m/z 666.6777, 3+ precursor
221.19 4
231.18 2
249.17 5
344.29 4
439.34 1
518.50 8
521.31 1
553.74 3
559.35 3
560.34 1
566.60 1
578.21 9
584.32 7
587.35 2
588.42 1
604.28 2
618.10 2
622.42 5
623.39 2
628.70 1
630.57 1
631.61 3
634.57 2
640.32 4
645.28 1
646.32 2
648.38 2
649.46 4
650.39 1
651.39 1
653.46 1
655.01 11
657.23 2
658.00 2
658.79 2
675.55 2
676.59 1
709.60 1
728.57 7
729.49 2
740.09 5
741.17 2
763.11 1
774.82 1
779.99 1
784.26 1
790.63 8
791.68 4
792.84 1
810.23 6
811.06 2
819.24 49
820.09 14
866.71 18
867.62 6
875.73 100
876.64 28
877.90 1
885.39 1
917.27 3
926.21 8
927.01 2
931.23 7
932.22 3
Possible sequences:
  FTLGTEFDTTTLDGRPVK 0.99
Mods: none; Chemical formula: C89H140N22O30; Precursor mass error: +0.3 ppm; Bond coverage: 5 of 17; Measured neutral mass: 1997.011 Da; Stretches of unproven order: F1-T2, F7-K18
Peaks accounted for:
y13++: 740.09
y14++: 790.63
y15++: 819.24
y16++: 875.73
b2: 249.17
b6: 649.46
y16-H2O++: 866.71
y16-H2O+++: 578.21
b2-H2O: 231.18
b3-H2O: 344.29
a2: 221.19
b6 isotope: 650.39

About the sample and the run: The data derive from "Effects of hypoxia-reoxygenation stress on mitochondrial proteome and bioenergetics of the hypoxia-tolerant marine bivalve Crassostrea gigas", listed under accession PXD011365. Origin (species): Magallana gigas. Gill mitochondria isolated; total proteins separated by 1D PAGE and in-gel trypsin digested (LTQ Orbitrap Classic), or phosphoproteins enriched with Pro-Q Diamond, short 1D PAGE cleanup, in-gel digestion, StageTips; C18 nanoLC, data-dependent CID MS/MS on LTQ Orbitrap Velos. The sample: material: gill mitochondria; extract: phosphoprotein-enriched mitochondrial proteins. Protein digestion was performed with trypsin. MS2 resolution: low (0.5 m/z tolerance).